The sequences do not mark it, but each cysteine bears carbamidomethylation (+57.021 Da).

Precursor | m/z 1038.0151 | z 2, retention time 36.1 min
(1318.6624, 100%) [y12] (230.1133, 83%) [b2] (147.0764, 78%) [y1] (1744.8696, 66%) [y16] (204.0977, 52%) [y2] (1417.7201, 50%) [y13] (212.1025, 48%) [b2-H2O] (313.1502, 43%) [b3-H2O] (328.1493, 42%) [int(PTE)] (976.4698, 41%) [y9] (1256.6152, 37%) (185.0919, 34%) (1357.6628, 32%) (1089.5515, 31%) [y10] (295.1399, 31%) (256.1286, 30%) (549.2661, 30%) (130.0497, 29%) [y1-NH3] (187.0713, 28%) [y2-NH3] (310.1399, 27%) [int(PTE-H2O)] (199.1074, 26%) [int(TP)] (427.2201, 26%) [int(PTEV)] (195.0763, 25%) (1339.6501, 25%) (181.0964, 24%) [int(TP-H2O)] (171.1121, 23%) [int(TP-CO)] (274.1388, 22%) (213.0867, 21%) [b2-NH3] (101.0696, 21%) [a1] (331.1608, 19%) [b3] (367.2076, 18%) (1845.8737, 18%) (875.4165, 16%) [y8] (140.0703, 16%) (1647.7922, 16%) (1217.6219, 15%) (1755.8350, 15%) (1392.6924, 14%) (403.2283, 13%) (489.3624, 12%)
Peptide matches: {"QTTPTEVTQITRDDTIAGQ": 0.90, "TQTPTEVTQITRDDTIAGQ": 0.05}
Formula: C85H143N25O35; Matched intensity: 69%; Bonds covered: 9 of 18; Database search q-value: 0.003; Precursor neutral mass: 2074.016 Da; Cleavage: one end was not made by the enzyme

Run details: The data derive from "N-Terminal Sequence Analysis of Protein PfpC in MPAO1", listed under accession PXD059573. The analysed material came from Pseudomonas aeruginosa PAO1. A Coomassie-stained gel band of the protein PfpC from Pseudomonas aeruginosa MPAO1 was digested in-gel and analysed by LC-MS/MS. The aim was to map its N-terminal sequence and detect its degradation. Sample conditions: strain: MPAO1; extract: in-gel protease digest. The peptides result from digestion with chymotrypsin. The instrument used was Q Exactive HF.